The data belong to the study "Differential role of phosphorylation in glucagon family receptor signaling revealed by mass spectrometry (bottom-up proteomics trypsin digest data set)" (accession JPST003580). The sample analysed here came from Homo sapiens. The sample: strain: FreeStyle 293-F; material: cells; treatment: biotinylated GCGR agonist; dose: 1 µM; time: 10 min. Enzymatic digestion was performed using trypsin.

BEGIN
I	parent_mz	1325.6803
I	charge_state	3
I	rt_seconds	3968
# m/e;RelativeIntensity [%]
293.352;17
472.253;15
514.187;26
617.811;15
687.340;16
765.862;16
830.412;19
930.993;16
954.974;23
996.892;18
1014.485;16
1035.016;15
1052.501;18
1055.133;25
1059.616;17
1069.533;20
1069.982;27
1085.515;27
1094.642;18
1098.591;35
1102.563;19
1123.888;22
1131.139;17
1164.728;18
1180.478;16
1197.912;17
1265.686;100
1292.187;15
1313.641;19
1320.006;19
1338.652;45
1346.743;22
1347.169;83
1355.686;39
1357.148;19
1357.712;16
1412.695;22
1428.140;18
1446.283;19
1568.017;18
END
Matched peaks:
  830.412 y7
  1265.686 y12
  1014.485 b10
  1085.515 b11
  954.974 b19++
  1069.533 b22++
  1355.686 b28++
  1346.743 y13-H2O
  1347.169 b28-NH3++
  1320.006 p-NH3+++
Peptide: [Carbamidomethyl]-QKGDTPASATAPTEAAQIISAAGDTLSVPAPAVQPEESLK
Chance of being right: 0.30
Observed mass: 3974.019 Da